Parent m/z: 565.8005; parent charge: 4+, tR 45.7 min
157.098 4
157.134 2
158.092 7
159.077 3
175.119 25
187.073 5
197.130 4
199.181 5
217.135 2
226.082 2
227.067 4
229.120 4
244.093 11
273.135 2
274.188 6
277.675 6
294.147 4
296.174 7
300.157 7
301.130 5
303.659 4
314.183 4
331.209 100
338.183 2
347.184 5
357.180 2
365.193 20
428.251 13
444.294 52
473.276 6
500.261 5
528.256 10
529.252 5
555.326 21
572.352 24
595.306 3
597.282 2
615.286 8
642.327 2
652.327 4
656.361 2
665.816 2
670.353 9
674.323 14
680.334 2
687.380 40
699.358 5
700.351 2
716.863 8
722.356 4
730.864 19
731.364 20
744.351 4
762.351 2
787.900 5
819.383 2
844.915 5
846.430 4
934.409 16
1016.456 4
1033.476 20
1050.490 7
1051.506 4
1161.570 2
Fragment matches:
* 175.119 = y1
* 274.188 = y2
* 331.209 = y3
* 444.294 = y4
* 572.352 = y5
* 687.380 = y6
* 365.193 = b3
* 528.256 = b4
* 615.286 = b5
* 762.351 = b6
* 819.383 = b7
* 934.409 = b8
* 1033.476 = b9
* 1161.570 = b10
* 674.323 = b12(2+)
* 730.864 = b13(2+)
* 844.915 = b15(2+)
* 158.092 = y1-NH3
* 314.183 = y3-NH3
* 555.326 = y5-NH3
* 670.353 = y6-NH3
* 347.184 = b3-H2O
* 597.282 = b5-H2O
* 744.351 = b6-H2O
* 1016.456 = b9-NH3
* 722.356 = b13-NH3(2+)
* 500.261 = a4
* 157.098 = int. GV
* 159.077 = int. GE-CO
* 187.073 = int. GE
* 229.120 = int. ID
* 244.093 = int. DQ
* 273.135 = int. HY-CO
* 300.157 = int. GEL
* 301.130 = int. HY
* 357.180 = int. IDQ
* 428.251 = int. KGEL
* 731.364 = b13(2+)+i
Putative peptide: LNHYSFGDVKGELIDQLGVR 99%
Chemical formula: C101H158N28O31 | Error: +3.6 ppm | Bonds covered: 16 of 19 | Observed mass: 2259.173 Da | Order not fixed by the main ion series: L1-H3, G11-E12

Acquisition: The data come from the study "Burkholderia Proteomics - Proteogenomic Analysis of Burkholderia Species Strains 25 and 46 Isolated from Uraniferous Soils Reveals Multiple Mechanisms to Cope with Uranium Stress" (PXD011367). organism=Burkholderia sp. H5.7(2011). Experimental condition: strain: SRS-46; genome: SAMN08567954; material: cells; treatment: uranyl nitrate; dose: 1000 µM uranium; time: 1 day; medium: 4 M medium with 0.04% yeast extract. Protein digestion was performed with trypsin. Instrument = Q Exactive.